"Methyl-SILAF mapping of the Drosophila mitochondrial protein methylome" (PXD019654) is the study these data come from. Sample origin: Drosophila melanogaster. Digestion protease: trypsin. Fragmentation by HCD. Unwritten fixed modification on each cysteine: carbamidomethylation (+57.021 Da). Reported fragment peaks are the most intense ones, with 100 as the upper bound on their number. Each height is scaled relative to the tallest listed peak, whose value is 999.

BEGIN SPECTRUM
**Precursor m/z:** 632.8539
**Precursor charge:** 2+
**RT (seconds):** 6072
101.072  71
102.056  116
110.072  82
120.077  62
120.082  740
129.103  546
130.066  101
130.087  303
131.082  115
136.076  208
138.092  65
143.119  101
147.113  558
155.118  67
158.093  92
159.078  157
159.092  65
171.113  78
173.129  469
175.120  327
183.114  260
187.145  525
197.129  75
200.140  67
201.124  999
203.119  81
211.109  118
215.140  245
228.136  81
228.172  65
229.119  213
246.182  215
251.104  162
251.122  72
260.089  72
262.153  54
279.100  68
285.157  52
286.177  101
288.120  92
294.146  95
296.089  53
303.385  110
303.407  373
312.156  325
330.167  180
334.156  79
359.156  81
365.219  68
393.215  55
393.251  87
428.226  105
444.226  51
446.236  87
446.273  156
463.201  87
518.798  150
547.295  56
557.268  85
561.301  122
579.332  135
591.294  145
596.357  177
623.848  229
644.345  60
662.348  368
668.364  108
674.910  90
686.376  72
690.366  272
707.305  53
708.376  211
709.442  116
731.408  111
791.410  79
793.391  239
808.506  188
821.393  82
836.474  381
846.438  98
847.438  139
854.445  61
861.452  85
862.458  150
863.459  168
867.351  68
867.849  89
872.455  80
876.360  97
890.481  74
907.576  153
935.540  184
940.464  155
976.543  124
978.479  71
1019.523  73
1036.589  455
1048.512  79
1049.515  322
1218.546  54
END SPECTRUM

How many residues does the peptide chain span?
10 residues in total.

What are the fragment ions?
147.113 [y1 +K], 246.182 [y2 +V], 393.251 [y3 +F], 579.332 [y4 +W], 708.376 [y5 +E], 836.474 [y6 +K], 935.540 [y7 +V], 1036.589 [y8 +T], 518.798 [y8²⁺], 229.119 [b2 +EV], 330.167 [b3 +T], 686.376 [b6 +VKE], 872.455 [b7 +W], 1019.523 [b8 +F], 129.103 [y1-H2O], 130.087 [y1-NH3], 228.172 [y2-H2O], 690.366 [y5-H2O], 211.109 [b2-H2O], 312.156 [b3-H2O], 668.364 [b6-H2O], 854.445 [b7-H2O], 102.056 [a1], 201.124 [a2], 623.848 [parent-H2O²⁺], 444.226 [int. KEW], 463.201 [int. EWF], 591.294 [int. KEWF], 120.082 [imm. F], 159.092 [imm. W]

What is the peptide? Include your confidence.
EVTVKEWFVK
Match confidence: 0.99